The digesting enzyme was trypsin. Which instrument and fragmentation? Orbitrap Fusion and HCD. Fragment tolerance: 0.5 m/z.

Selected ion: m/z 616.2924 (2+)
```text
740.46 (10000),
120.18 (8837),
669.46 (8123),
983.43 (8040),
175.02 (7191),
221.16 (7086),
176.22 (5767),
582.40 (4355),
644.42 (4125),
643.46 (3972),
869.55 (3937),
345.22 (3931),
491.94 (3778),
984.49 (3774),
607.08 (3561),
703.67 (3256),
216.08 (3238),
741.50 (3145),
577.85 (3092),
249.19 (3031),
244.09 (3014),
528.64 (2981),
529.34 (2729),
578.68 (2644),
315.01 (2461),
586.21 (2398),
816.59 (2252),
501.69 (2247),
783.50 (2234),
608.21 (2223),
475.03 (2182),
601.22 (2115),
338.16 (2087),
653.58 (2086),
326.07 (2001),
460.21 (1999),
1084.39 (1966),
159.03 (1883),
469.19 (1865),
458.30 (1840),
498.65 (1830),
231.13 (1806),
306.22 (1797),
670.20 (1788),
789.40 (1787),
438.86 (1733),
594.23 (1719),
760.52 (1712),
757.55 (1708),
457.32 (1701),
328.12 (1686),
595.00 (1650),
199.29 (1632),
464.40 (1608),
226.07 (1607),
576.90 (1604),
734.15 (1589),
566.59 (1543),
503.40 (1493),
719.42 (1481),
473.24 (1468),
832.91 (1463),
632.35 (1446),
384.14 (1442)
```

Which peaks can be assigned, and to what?
| m/z | ion |
|---|---|
| 175.02 | y1+ |
| 306.22 | y2+ |
| 582.40 | y4+ |
| 669.46 | y5+ |
| 740.46 | y6+ |
| 869.55 | y7+ |
| 983.43 | y8+ |
| 1084.39 | y9+ |
| 249.19 | b2+ |
| 231.13 | b2-H2O+ |
| 345.22 | b3-H2O+ |
| 632.35 | b6-H2O+ |
| 221.16 | a2+ |
| 464.40 | a4+ |
| 607.08 | precursor-H2O++ |
| 741.50 | y6+ 13C |
| 984.49 | y8+ 13C |

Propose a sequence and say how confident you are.
FTNEASYLMR
Assignment confidence: near certain, 99%